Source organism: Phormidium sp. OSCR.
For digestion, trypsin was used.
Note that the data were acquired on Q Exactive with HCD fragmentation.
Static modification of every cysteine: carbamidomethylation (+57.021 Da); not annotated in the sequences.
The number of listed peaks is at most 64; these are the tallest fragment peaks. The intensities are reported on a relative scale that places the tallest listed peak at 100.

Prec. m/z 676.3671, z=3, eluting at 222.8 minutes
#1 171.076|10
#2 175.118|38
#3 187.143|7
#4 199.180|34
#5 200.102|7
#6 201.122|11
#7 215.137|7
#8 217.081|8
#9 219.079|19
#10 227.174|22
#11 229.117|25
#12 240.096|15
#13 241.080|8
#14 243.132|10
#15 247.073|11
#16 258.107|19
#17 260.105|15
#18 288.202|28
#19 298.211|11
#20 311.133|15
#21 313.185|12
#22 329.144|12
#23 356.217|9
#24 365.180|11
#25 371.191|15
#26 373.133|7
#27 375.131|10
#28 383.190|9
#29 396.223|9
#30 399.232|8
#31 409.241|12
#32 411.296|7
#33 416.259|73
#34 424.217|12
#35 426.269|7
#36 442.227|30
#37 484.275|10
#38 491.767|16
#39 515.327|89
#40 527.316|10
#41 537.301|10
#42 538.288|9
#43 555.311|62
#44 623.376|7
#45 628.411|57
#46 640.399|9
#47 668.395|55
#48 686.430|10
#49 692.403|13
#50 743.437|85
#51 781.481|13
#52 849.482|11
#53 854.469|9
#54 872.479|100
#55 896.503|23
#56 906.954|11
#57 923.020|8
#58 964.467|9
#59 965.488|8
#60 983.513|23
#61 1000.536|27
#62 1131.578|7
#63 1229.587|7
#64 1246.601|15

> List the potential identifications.
ILEQAIIDMQEDLVQLR
Probability: 99%
Close rivals: none found

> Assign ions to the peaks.
y1 175.12, y2 288.20, y3 416.26, y4 515.33, y5 628.41, y6 743.44, y7 872.48, y8 1000.54, y9 1131.58, y10 1246.60, b2 227.17, b3 356.22, b4 484.28, b5 555.31, b6 668.40, b7 781.48, b8 896.50, y3-NH3 399.23, y7-H2O 854.47, y8-NH3 983.51, y8-H2O++ 491.77, y10-NH3 1229.59, b5-H2O 537.30, b5-NH3 538.29, a2 199.18, a5 527.32, a6 640.40, int QA 200.10, int ID-CO 201.12, int LE-CO 215.14, int DM-CO 219.08, int ID 229.12, int EQ-H2O 240.10, int LE 243.13, int DM 247.07, int EQ 258.11, int MQ 260.11, int AII 298.21, int EQA-H2O 311.13, int QAI 313.19, int EQA 329.14, int LEQ 371.19, int QED 373.13, int DMQ 375.13, int QAII 426.27, int LEQA 442.23

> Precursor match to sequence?
With a calculated m/z of 676.3662, the error comes to +1.3 ppm.

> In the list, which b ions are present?
b2, b3, b4, b5, b6, b7 and b8.

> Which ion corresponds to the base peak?
m/z 872.479 is due to y7, that is, the last 7 residues (EDLVQLR), charge 1+.